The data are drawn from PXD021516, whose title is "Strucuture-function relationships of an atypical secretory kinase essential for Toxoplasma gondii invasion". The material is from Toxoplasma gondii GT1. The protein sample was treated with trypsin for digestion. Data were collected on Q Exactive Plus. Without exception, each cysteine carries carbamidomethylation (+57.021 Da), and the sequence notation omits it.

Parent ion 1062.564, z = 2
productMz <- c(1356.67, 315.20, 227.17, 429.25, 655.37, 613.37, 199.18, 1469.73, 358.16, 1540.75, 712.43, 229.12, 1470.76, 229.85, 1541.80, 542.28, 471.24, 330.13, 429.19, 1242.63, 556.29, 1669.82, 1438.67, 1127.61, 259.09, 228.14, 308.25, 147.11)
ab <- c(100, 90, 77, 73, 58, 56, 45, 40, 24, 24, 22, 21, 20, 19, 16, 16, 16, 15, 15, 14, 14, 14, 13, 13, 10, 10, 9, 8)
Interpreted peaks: 147.11 y1 | 315.20 y3 | 429.25 y4 | 613.37 y6 | 712.43 y7 | 1127.61 y11 | 1242.63 y12 | 1356.67 y13 | 1469.73 y14 | 1669.82 y16 | 227.17 b2 | 655.37 b6 | 199.18 a2 | 228.14 internal-IN | 229.12 internal-VE | 259.09 internal-EE | 330.13 internal-EEA | 358.16 internal-VEE | 429.19 internal-VEEA | 471.24 internal-IVEE
Leading candidate: LIVEEAINDDNSVVALNPAK (confidence 99%)
Modified residues: none
Theoretical neutral mass: 2123.1110 Da
Explained intensity: 85%
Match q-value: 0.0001
Species: Toxoplasma gondii
Observed mass: 2123.113 Da